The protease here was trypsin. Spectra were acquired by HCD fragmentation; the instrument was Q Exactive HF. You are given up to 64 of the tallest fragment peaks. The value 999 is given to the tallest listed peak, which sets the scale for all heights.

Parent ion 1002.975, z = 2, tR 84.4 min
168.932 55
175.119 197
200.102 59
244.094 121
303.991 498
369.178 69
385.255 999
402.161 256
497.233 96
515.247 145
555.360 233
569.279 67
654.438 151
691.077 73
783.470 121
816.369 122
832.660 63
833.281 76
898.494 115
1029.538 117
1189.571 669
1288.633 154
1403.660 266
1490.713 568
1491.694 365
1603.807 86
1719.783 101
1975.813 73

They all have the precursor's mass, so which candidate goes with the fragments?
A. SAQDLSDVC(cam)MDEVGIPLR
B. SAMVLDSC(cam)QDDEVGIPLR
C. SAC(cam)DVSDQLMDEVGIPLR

A
Matched b and y ions stand at 14 for A, 6 for B and 7 for C.

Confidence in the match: 99%
Interpreted peaks: y1 = 175.119, internal-AQ = 200.102, internal-QD = 244.094, y3 = 385.255, b4 = 402.161, b5-18 = 497.233, b5 = 515.247, y5 = 555.360, y6 = 654.438, y7 = 783.470, b8 = 816.369, y8 = 898.494, y9 = 1029.538, y10 = 1189.571, y11 = 1288.633, y12 = 1403.660, y13 = 1490.713